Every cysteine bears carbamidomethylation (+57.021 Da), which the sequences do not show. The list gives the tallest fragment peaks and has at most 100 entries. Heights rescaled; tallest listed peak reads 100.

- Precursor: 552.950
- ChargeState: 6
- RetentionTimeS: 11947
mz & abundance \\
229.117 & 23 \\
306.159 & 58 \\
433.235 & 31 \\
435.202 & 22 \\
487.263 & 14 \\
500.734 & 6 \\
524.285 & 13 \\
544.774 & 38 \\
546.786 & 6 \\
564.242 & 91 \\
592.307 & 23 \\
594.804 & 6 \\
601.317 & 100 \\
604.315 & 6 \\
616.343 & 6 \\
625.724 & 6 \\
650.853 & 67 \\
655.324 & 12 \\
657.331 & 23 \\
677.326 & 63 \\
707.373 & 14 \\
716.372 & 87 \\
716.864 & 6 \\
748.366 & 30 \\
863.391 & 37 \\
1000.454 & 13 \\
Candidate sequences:
1. STTLKEASDLSNKEGTLSHTLVHDALEEMR - 90%
PTMs: none | Chemical formula: C138H230N40O52S | Calculated mass: 3311.6303 Da | Cleavages seen: 8 of 29 | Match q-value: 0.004 | From protein: Biopolymer transport protein ExbB (exbB, A0AAP9SS09) | Location: 154-183
Fragment annotation: 564.242 [y4], 677.326 [y5], 306.159 [y2], 863.391 [y7], 748.366 [y6], 229.117 [internal DL], 657.331 [y11(2+)], 435.202 [y3], 1000.454 [y8], 500.734 [y8(2+)], 716.864 [y12-H2O(2+)]

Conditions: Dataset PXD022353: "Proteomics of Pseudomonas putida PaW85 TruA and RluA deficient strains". The sample was taken from Pseudomonas putida KT2440. Cleaved with trypsin. What were the spectra measured on? LTQ Orbitrap XL.